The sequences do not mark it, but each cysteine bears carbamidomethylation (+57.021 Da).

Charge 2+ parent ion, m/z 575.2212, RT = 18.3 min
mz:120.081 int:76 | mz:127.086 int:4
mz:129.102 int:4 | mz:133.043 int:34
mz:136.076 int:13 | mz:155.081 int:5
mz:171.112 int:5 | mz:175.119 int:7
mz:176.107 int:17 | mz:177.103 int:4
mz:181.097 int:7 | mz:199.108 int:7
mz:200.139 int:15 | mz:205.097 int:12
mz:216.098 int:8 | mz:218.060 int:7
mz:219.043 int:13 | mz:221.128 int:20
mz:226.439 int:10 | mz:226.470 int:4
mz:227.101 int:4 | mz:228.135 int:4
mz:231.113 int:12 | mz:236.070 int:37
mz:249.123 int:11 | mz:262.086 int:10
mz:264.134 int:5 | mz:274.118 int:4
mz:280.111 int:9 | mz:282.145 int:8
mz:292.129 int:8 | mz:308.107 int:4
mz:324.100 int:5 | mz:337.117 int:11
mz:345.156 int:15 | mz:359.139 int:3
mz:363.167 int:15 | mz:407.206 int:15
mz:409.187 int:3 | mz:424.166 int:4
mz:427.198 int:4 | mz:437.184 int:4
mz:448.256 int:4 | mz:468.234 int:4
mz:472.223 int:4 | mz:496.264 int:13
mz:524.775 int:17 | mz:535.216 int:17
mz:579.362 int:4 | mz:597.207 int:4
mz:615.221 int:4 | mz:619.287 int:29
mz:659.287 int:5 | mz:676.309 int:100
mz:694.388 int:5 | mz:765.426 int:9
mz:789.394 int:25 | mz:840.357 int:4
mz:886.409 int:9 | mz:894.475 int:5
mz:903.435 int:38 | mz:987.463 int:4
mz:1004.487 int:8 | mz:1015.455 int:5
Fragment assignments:
- imm. F, 120.081
- y2, 236.070
- imm. C(cam), 133.043
- y5, 535.216
- imm. Y, 136.076
- b2, 205.097
- y3, 337.117
- b3, 292.129
- y2-H2O, 218.060
- a3, 264.134
- b3-H2O, 274.118
- b5-H2O, 597.207
- b5, 615.221
- b4-H2O, 437.184
- a2, 177.103
- internal-CPT, 359.139
Putative peptide: FGSYCPTTCG (prob. 0.99)
Mods: only the fixed ones
Formula: C48H68N12O17S2
Monoisotopic mass: 1148.4267 Da
Share of listed intensity explained: 31%
Bond coverage: 5 of 9
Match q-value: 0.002
From protein: Fibrinogen gamma chain (FGG, P02679)
Protein positions: 41-50
Taxon: Homo sapiens
Precursor neutral mass: 1148.428 Da
Termini: one end was not made by the enzyme
Stretches of unproven order: F1-G2, Y4-C5, P6-T7, C9-G10

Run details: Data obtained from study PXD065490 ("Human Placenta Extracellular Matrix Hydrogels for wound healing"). Taxonomy: Homo sapiens. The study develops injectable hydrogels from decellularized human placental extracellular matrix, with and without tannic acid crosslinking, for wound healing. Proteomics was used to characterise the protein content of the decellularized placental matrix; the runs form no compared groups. Conditions of this sample: material: decellularized placental extracellular matrix. Proteolysis was carried out with trypsin. Instrument for these spectra: Orbitrap Exploris 480.